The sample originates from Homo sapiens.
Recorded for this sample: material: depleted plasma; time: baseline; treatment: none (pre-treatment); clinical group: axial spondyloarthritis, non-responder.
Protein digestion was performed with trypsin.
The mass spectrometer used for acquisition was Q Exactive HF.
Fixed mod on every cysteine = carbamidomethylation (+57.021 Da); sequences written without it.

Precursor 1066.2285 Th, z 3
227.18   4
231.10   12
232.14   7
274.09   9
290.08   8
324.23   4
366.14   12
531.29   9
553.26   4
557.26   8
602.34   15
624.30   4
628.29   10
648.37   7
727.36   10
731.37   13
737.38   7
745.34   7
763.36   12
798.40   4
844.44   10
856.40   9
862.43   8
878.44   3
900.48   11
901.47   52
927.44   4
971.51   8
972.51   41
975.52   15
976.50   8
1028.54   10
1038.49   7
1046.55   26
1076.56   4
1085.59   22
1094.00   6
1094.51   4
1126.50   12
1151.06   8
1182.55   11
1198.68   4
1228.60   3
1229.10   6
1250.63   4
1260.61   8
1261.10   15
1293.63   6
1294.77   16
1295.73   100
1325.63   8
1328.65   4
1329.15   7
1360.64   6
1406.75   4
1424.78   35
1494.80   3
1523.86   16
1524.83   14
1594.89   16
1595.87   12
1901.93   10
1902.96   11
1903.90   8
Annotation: {"232.14": "y(2) +GR", "531.29": "y(5) +GLQ(deam)", "602.34": "y(6) +A", "731.37": "y(7) +E", "844.44": "y(8) +L", "901.47": "y(9) +G", "972.51": "y(10) +A", "1085.59": "y(11) +L", "1198.68": "y(12) +L", "1295.73": "y(13) +P", "648.37": "y(13) 2+", "1424.78": "y(14) +E", "1523.86": "y(15) +V", "1594.89": "y(16) +A", "763.36": "b(7)", "862.43": "b(8) +V", "975.52": "b(9) +L", "1046.55": "b(10) +A", "1901.93": "b(19)", "1406.75": "y(14)-H2O", "745.34": "b(7)-H2O", "1028.54": "b(10)-H2O", "878.44": "b(18)-NH3 2+", "227.18": "internal LL", "324.23": "internal PLL", "557.26": "internal PDGSTV"}
Top hit: EGKEYGVVLAPDGSTVAVEPLLAGLEAGLQ(deam)GR
Reliability: fairly high
Calculated mass: 3195.6663 Da
Species: Homo sapiens